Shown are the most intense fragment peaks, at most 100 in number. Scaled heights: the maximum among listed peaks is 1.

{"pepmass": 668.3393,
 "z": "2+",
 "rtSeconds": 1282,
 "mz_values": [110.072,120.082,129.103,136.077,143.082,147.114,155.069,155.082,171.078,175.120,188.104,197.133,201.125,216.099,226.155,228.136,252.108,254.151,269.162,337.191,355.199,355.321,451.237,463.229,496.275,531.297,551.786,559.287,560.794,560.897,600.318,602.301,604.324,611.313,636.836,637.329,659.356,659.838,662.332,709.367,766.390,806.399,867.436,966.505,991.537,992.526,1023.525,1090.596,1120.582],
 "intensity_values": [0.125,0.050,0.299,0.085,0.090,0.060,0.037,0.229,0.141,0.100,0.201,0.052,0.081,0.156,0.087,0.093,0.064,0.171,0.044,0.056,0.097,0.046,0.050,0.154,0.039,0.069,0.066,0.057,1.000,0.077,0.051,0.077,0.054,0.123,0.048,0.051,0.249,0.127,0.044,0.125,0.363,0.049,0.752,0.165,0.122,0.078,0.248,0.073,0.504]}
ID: NTPGVTGFVGSGSR
Certainty: 0.99
Mods: none; Matched intensity: 65%; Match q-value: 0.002; From protein: Transcription termination/antitermination protein NusG (nusG, A0A1M6LZQ8); Position in protein: 85-98; Observed mass: 1334.664 Da; Stretches of unproven order: F8-V9, G10-S13
Identified fragments: immonium F = 120.082 | internal PG = 155.082 | y1 = 175.120 | a2 = 188.104 | internal VT = 201.125 | b2 = 216.099 | internal PGV = 254.151 | internal TPGV = 355.199 | b5-H2O = 451.237 | y5 = 463.229 | y12-H2O^2+ = 551.786 | internal PGVTGF = 559.287 | y12^2+ = 560.794 | y13^2+ = 611.313 | y7 = 709.367 | y8 = 766.390 | y9 = 867.436 | y10 = 966.505 | y11 = 1023.525 | y12 = 1120.582

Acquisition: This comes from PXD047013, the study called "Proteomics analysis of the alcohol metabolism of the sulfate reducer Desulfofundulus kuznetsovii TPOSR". This sample is of Desulfofundulus sp. TPOSR origin. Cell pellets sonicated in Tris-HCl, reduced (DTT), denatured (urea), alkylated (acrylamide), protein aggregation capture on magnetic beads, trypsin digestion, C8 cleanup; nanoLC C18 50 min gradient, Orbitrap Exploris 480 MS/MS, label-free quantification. The sample: strain: TPOSR (DSM 110707); genome: GCF_011393055.1; material: cells; treatment: lactate (20 mM) as electron donor; time: mid-exponential phase. Proteolysis was carried out with trypsin. Spectra were recorded on Orbitrap Exploris 480 using HCD fragmentation.